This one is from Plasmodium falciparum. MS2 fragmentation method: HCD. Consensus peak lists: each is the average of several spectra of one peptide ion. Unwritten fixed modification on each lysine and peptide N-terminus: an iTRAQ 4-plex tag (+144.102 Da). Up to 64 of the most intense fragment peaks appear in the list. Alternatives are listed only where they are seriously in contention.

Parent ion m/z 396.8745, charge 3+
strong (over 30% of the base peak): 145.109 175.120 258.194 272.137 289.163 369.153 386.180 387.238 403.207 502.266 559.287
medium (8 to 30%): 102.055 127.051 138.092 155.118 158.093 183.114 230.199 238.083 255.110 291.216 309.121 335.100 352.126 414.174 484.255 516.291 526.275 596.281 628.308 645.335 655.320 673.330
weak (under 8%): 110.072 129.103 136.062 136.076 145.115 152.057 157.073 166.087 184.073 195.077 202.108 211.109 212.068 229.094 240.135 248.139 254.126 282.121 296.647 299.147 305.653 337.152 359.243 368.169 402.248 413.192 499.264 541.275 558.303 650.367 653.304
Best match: IEDGNLNNR (prob. 99%)
Modifications: only the fixed ones; Formula: C45[13C]3H81N16[15N]O18; Calculated monoisotopic mass: 1187.6016 Da; Intensity explained: 65%; Residues whose order the peaks leave open: none
Ions assigned:
102.055 → imm(E)
145.109 → tag ion
158.093 → y1-NH3
175.120 → y1
202.108 → y3(2+)
229.094 → int(NN)
230.199 → a1
258.194 → b1
272.137 → y2-NH3
289.163 → y2
359.243 → a2
386.180 → y3-NH3
387.238 → b2
403.207 → y3
484.255 → b3-H2O
499.264 → y4-NH3
502.266 → b3
516.291 → y4
541.275 → b4-H2O
559.287 → b4
645.335 → a5
655.320 → b5-H2O
673.330 → b5